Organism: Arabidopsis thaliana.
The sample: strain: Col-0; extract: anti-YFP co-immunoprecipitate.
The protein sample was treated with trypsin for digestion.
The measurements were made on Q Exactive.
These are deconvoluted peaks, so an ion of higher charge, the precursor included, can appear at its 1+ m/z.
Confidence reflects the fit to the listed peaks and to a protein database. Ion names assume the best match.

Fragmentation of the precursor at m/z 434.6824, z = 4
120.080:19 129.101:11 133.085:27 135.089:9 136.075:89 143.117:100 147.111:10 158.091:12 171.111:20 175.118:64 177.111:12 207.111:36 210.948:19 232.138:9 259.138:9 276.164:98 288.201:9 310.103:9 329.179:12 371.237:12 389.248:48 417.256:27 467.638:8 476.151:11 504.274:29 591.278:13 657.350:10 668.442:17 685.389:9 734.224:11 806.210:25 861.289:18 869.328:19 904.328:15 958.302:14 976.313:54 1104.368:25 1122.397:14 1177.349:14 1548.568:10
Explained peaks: 175.118 = y1 | 276.164 = y2 | 389.248 = y3 | 504.274 = y4 | 171.111 = b2 | 861.289 = b8 | 976.313 = b9 | 1104.368 = b10 | 158.091 = y1-NH3 | 259.138 = y2-NH3 | 371.237 = y3-H2O | 1548.568 = y13-NH3 | 958.302 = b9-H2O | 143.117 = a2 | 136.075 = imm. Y
Best hit: GLAYDTSDDQQDITR plus a calcium ion in place of two protons (+37.947 Da), site not determined
Posterior probability: 0.90
Could also be: none close
Neutral mass: 1734.700 Da